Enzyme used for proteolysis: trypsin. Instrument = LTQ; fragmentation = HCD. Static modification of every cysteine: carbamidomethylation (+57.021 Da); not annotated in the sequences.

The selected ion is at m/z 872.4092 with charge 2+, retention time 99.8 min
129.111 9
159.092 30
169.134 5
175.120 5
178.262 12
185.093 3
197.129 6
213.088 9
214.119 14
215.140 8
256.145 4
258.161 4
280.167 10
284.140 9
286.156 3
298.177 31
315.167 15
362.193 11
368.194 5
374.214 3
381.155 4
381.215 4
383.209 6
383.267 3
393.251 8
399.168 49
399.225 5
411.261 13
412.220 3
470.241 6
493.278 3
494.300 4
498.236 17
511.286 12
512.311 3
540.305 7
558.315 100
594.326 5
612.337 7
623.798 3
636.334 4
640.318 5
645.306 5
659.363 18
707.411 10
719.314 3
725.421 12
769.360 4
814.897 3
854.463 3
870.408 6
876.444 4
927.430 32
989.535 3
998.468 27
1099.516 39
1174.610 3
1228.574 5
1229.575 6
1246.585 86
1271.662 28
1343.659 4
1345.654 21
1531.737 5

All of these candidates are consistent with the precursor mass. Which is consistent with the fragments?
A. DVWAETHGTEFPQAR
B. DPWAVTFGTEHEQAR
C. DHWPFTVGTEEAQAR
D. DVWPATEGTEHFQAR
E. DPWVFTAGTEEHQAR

It is E, DPWVFTAGTEEHQAR.

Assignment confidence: secure
Fragment ions:
y1: 175.120
y3: 374.214
y5: 640.318
y6: 769.360
y7: 870.408
y8: 927.430
y9: 998.468
y10: 1099.516
y11: 1246.585
y11^2: 623.798
y12: 1345.654
y13: 1531.737
y14^2: 814.897
b2: 213.088
b3: 399.168
b4: 498.236
b5: 645.306
y11-18: 1228.574
b3-18: 381.155
a2: 185.093
a4: 470.241
int PW-28: 256.145
int WV-28: 258.161
int PW: 284.140
int WV: 286.156
int PWV: 383.209
Imm-W: 159.092
y11-18 isotope: 1229.575